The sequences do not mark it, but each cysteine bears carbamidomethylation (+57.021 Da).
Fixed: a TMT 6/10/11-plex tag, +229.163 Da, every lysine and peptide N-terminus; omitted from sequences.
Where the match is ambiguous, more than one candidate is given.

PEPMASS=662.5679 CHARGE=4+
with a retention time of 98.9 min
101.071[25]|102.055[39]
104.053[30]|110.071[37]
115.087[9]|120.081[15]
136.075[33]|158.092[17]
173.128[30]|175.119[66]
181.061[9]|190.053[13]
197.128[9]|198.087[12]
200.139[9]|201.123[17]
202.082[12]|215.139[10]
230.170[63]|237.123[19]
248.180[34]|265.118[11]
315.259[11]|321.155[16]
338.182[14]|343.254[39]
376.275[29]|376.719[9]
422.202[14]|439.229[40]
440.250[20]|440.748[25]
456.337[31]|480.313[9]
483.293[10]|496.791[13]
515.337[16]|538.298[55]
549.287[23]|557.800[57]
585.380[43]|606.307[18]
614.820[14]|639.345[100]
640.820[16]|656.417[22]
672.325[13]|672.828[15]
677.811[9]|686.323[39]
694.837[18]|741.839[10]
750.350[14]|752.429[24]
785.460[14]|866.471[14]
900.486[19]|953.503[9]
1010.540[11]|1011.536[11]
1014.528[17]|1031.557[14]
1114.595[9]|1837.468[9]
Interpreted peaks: imm Q = 101.07, imm E = 102.06, imm M = 104.05, imm Y = 136.08, y1-NH3 = 158.09, internal TV-CO = 173.13, y1 = 175.12, internal IT-H2O = 197.13, internal TV = 201.12, internal SN = 202.08, internal IT = 215.14, intact tag = 230.17, internal TY-CO = 237.12, internal TY = 265.12, a1 = 315.26, y2-NH3 = 321.16, y2 = 338.18, b1 = 343.25, y6++ = 376.72, y3-NH3 = 422.20, y3 = 439.23, b2 = 456.34, y4 = 538.30, b3 = 585.38, y5 = 639.35, b4 = 656.42, y6 = 752.43, b5 = 785.46, y7 = 866.47, b6 = 900.49, y8 = 953.50, b7 = 1014.53
Interpretation: LIEAEDNMNCQM(ox)SNITVTYR, 0.65 / LIEAEDNM(ox)NCQMSNITVTYR, 0.25
The peaks do not settle the modification site.
Protein match: Small nuclear ribonucleoprotein Sm D3 (Snrpd3, P62320)
Neutral mass: 2646.242 Da

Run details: The sample was prepared from Mus musculus. Conditions of this sample: material: primary lung fibroblasts; tmt channels: control, hypoosmotic, hyperosmotic, low temperature, high temperature (duplicates) mixed in one run. Protein cleavage by trypsin. Instrument: Q Exactive (fragmentation by HCD).